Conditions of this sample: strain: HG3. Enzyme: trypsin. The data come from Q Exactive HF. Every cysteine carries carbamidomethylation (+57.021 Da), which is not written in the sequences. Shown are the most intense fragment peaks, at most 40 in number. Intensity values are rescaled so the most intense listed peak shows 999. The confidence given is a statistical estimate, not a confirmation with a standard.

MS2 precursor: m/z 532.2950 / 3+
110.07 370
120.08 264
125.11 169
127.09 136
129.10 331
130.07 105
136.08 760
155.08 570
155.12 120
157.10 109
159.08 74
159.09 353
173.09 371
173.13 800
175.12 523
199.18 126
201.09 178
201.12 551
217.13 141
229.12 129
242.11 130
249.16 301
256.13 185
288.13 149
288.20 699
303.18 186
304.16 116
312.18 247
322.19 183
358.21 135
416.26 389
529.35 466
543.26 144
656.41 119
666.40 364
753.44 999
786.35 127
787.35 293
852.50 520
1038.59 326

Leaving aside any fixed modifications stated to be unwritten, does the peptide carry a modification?
No reportable modification.

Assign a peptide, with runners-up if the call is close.
- LSPGTTWVSHLLQR: 99%

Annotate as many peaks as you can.
Imm-H (110.07), PG-CO internal (127.09), PG internal (155.08), GT internal (159.08), Imm-W (159.09), a2 (173.13), y1 (175.12), b2 (201.12), SPG internal (242.11), PGT internal (256.13), TW internal (288.13), y2 (303.18), y3 (416.26), y4 (529.35), PGTTW internal (543.26), y5 (666.40), y6 (753.44), y7 (852.50), y8 (1038.59)